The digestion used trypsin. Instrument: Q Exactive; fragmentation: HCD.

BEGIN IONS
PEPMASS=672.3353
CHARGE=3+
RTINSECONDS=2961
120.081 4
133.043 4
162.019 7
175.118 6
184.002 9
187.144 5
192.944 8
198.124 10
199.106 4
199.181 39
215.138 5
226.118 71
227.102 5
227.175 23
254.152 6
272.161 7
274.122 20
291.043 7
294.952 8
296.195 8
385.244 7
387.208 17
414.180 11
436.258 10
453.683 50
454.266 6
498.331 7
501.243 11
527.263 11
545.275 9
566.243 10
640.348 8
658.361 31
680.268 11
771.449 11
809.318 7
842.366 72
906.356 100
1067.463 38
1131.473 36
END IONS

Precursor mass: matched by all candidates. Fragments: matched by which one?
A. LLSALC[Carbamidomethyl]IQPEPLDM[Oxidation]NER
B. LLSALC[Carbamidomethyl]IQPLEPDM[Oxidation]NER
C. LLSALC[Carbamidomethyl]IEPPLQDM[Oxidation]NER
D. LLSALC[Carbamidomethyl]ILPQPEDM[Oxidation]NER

LLSALC[Carbamidomethyl]ILPQPEDM[Oxidation]NER, option D. For the b and y ions, the match counts are 7 for A, 9 for B, 7 for C and 12 for D.

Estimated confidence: 99%
Peak identities: 175.118 (y1); 680.268 (y5); 809.318 (y6); 906.356 (y7); 453.683 (y7++); 1131.473 (y9); 566.243 (y9++); 227.175 (b2); 385.244 (b4); 498.331 (b5); 658.361 (b6); 771.449 (b7); 501.243 (y4-CH4SO); 274.122 (y4-H2O++); 842.366 (y7-CH4SO); 296.195 (b3-H2O); 640.348 (b6-H2O); 199.181 (a2); 198.124 (internal PQ-CO); 199.106 (internal PE-CO); 226.118 (internal PQ); 227.102 (internal PE); 254.152 (internal LSA-H2O); 272.161 (internal LSA); 387.208 (internal LC[Carbamidomethyl]I); 436.258 (internal LPQP); 133.043 (C(cam) immonium)